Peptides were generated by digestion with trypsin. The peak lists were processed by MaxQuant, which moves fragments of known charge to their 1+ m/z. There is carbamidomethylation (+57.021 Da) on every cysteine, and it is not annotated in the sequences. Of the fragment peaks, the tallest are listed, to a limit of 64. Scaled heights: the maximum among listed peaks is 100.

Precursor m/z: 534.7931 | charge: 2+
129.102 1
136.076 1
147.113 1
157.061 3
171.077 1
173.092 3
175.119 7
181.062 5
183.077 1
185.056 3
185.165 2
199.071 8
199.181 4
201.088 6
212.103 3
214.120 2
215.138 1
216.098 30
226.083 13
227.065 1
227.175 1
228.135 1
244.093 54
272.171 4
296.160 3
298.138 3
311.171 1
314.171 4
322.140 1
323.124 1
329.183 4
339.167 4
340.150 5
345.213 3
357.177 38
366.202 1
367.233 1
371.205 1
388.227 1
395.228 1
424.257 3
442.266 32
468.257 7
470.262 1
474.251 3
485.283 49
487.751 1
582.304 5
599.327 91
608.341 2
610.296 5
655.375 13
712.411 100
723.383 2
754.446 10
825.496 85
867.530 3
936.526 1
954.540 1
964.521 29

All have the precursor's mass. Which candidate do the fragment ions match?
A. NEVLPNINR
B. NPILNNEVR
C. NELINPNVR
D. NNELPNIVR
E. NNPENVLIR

Answer: C
The counts of b and y ions that match are 4 for A, 3 for B, 10 for C, 2 for D and 2 for E.

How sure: secure, 99%
Peak assignments:
m/z 712.411: y6
m/z 599.327: y5
m/z 825.496: y7
m/z 244.093: b2
m/z 485.283: y4
m/z 357.177: b3
m/z 442.266: a4
m/z 216.098: a2
m/z 226.083: b2-18
m/z 175.119: y1
m/z 468.257: y4-17
m/z 340.150: b3-17
m/z 582.304: y5-17
m/z 199.181: internal-LI-28
m/z 329.183: a3
m/z 339.167: b3-18
m/z 212.103: internal-NP
m/z 214.120: internal-NV
m/z 227.175: internal-LI
m/z 470.262: b4
m/z 228.135: internal-IN
m/z 388.227: y3
m/z 954.540: y8
m/z 371.205: y3-17
m/z 311.171: internal-PNV
m/z 936.526: y8-18
m/z 227.065: b2-17